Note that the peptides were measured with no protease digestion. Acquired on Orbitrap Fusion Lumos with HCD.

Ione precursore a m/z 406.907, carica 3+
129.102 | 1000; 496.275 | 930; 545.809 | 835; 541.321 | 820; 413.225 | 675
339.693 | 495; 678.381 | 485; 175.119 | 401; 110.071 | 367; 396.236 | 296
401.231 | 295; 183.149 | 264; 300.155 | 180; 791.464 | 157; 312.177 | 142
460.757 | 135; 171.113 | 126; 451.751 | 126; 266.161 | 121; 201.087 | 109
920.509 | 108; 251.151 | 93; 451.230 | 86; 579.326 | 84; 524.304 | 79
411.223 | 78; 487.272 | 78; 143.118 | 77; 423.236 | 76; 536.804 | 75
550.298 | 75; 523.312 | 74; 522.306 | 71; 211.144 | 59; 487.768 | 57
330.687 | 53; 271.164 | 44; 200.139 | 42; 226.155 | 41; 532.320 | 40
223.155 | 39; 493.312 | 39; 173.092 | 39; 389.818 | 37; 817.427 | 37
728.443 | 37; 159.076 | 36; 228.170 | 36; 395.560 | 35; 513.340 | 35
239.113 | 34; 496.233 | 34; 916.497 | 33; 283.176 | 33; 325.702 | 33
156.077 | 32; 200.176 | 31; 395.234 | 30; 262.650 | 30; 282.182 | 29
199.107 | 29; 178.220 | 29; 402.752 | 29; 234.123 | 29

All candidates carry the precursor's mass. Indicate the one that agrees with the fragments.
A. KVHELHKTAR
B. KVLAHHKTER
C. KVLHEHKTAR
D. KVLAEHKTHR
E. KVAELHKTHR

Select E (KVAELHKTHR). Count of matched b and y ions: 4 for A, 4 for B, 4 for C, 10 for D and 13 for E.

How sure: very strong, 99%
Peak identities: 110.071 = immonium H, 143.118 = internal-VA-CO, 171.113 = internal-VA, 173.092 = internal-AE-CO, 175.119 = y1, 200.176 = a2, 201.087 = internal-AE, 211.144 = b2-NH3, 223.155 = internal-LH-CO, 228.170 = b2, 239.113 = internal-TH, 251.151 = internal-LH, 262.650 = y4-NH3++, 266.161 = internal-HK, 271.164 = y4++, 282.182 = b3-NH3, 300.155 = internal-VAE, 312.177 = y2, 330.687 = y5-H2O++, 339.693 = y5++, 395.234 = b7-NH3++, 396.236 = y6++, 401.231 = parent-NH3+++, 411.223 = b4-NH3, 413.225 = y3, 451.230 = internal-AELH, 451.751 = y7-H2O++, 460.757 = y7++, 487.272 = y8-H2O++, 496.275 = y8++, 523.312 = y4-H2O, 524.304 = b5-NH3, 536.804 = y9-H2O++, 541.321 = y4, 545.809 = y9++, 791.464 = y6, 920.509 = y7